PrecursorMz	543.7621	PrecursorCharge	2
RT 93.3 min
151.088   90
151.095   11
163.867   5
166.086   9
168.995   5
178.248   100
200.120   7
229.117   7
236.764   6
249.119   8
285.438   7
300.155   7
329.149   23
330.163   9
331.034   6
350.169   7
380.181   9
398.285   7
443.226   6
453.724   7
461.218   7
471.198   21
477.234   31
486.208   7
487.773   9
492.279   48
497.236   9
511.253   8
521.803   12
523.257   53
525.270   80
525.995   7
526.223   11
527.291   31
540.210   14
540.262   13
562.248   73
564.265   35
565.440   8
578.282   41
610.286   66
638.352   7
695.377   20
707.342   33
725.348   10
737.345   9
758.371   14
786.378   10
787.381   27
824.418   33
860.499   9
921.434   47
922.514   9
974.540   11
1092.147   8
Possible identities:
* VEADFPVYF (confident)
Formula: C54H71N9O15
Theoretical neutral mass: 1085.5070 Da
Error: +2.5 ppm
Backbone bonds with an ion: 5 of 8
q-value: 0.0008
Organism: Homo sapiens
Order taken from the database: V1-E2, D4-F5, P6-V7
Fragment annotation:
y1	166.086
y2	329.149
y4	525.270
b2	229.117
b3	300.155
b5	562.248
b7	758.371
b8	921.434
Likely interfering peptide: SEIFSPM[Oxidation]LF [z=2] - b3 330.163, b4 477.234, y4 523.257, b5 564.265, y5 610.286

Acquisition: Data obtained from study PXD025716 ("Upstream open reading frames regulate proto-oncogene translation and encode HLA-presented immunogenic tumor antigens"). Source organism: Homo sapiens. Conditions of this sample: material: CD34-enriched hematopoietic progenitor cells from mobilized blood; clinical group: benign (no hematological malignancy); extract: HLA class I peptides (W6/32 immunoaffinity); method: nano-LC-MS/MS, Orbitrap Fusion Lumos, CID, positive. No protease digestion was performed before the peptides were measured. The technique used to fragment the peptides was CID.